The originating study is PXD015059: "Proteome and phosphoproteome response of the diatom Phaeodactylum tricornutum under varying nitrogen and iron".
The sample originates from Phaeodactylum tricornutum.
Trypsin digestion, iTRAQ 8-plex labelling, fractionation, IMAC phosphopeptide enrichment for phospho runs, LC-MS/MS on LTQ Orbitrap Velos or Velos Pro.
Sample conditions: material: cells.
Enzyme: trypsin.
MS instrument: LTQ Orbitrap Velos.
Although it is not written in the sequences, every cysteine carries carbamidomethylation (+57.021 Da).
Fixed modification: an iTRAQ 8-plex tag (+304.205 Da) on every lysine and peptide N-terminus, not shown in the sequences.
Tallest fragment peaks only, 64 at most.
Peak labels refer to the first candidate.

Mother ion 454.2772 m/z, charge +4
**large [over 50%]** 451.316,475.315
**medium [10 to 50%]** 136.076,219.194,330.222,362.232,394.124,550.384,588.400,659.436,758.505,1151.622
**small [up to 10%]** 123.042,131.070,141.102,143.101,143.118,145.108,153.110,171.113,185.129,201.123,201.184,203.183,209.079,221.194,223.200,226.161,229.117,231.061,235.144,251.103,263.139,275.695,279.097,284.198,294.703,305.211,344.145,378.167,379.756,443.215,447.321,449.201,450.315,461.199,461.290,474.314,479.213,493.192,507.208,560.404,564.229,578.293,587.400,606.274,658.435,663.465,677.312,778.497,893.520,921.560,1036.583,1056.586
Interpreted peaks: 451.32 is y(1) | 475.32 is b(2) | 659.44 is b(4) | 550.38 is y(2) | 136.08 is immonium Y | 758.51 is b(5) | 588.40 is b(3) | 394.12 is YDD internal | 1151.62 is b(8) | 362.23 is b(1) | 275.70 is y(2)(2+) | 447.32 is a(2) | 279.10 is YD internal | 493.19 is VYDD internal | 143.12 is AV-CO internal | 893.52 is y(5) | 778.50 is y(4) | 305.21 is whole tag | 235.14 is VY-CO internal | 663.47 is y(3) | 344.15 is DDL internal | 171.11 is AV internal | 507.21 is YDDL internal | 378.17 is VYD internal | 1056.59 is y(6) | 263.14 is VY internal | 560.40 is a(3) | 201.12 is DL-CO internal | 229.12 is DL internal | 251.10 is YD-CO internal | 226.16 is y(1)(2+) | 231.06 is DD internal | 449.20 is AVYD internal | 921.56 is b(6) | 1036.58 is b(7) | 284.20 is IAV internal | 443.22 is DDLV internal | 185.13 is IA internal
Candidate: GLIAVYDDLVK
ID confidence: high, 99%
Other candidates: -
Chemical formula: C70[13C]14H140N18[15N]2O23 | Monoisotopic mass: 1813.0811 Da | Cleavages seen: 10 of 10 | Stretches of unproven order: none